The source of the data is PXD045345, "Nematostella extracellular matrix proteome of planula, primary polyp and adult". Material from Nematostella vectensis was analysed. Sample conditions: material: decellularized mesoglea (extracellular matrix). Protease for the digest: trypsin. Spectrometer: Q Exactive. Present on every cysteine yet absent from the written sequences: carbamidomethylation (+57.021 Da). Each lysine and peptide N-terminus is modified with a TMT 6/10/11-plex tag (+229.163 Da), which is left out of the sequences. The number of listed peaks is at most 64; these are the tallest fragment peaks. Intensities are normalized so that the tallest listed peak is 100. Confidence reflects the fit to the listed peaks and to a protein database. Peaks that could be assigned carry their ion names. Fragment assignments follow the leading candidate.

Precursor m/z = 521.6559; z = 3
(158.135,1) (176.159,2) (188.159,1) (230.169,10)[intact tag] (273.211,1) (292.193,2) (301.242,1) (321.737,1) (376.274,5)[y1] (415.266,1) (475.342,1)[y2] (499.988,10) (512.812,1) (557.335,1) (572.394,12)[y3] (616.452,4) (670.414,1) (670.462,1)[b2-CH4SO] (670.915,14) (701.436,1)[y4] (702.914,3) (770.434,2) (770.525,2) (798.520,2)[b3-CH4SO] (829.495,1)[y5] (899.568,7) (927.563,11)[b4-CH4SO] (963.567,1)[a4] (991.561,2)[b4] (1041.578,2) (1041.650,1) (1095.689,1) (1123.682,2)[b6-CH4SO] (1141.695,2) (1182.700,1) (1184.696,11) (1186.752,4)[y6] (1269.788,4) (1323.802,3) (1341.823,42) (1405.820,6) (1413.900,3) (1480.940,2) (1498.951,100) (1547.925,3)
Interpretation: M[Oxidation]KQEPVK
Conf.: 90%
Alternative assignments: none
Modified residues: oxidation on M1 | Formula: C61[13C]12H126N13[15N]3O18S | Calculated mass: 1561.9470 Da | Bonds covered: 6 of 6 | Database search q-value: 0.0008 | Organism: Nematostella vectensis | Precursor neutral mass: 1561.946 Da | Order taken from the database: none